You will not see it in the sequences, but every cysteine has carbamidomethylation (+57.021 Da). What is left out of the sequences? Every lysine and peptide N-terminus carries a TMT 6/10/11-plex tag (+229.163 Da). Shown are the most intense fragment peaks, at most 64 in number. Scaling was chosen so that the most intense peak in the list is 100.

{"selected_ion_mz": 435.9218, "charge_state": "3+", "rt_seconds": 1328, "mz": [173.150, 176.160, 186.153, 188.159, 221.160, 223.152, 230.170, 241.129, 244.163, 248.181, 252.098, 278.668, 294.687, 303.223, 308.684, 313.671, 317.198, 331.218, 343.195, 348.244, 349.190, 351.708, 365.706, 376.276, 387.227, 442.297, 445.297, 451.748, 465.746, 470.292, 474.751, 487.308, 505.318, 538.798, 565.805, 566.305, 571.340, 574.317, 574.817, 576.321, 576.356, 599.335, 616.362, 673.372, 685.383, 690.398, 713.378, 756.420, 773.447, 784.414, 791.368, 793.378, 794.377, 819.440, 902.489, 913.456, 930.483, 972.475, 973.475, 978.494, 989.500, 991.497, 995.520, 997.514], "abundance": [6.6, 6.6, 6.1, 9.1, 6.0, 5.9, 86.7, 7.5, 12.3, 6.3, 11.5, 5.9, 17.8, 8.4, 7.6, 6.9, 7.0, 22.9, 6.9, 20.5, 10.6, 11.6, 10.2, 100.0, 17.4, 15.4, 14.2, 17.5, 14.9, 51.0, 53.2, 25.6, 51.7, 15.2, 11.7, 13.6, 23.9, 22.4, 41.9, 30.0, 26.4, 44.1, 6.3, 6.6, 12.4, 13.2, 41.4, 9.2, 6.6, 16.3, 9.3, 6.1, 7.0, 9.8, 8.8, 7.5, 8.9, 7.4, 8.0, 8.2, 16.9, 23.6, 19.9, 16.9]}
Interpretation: TRENAEK [0.99]
Chemical formula: C49[13C]8H98N14[15N]2O18
Calculated monoisotopic mass: 1304.7454 Da
Precursor error: -1.4 ppm
Share of listed intensity explained: 50%
Bond coverage: 6 of 6
Protein: Ketimine reductase mu-crystallin (Crym, O54983)
Protein positions: 169-175
Species: Mus musculus
Measured neutral mass: 1304.744 Da
Stretches of unproven order: none
Peak identities: 376.276 [y1], 505.318 [y2], 576.356 [y3], 690.398 [y4], 819.440 [y5], 331.218 [b1], 244.163 [b2(2+)], 616.362 [b3], 308.684 [b3(2+)], 365.706 [b4(2+)], 930.483 [b6], 465.746 [b6(2+)], 487.308 [y2-H2O], 673.372 [y4-NH3], 470.292 [b2-NH3], 599.335 [b3-NH3], 713.378 [b4-NH3], 784.414 [b5-NH3], 913.456 [b6-NH3], 303.223 [a1], 902.489 [a6], 230.170 [whole tag]

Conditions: Source organism: Mus musculus. Sample details: strain: C57BL/6J background; material: hippocampus; time: postnatal day 20; extract: total proteome (phospho-enrichment flow-through), high-pH reversed-phase fraction; tmt mix: 5 control and 5 Ndr1/2 double knockout hippocampi; fraction: high-pH fraction 4. The protease here was trypsin. The mass spectrometer used was Orbitrap Eclipse, with HCD as the fragmentation method.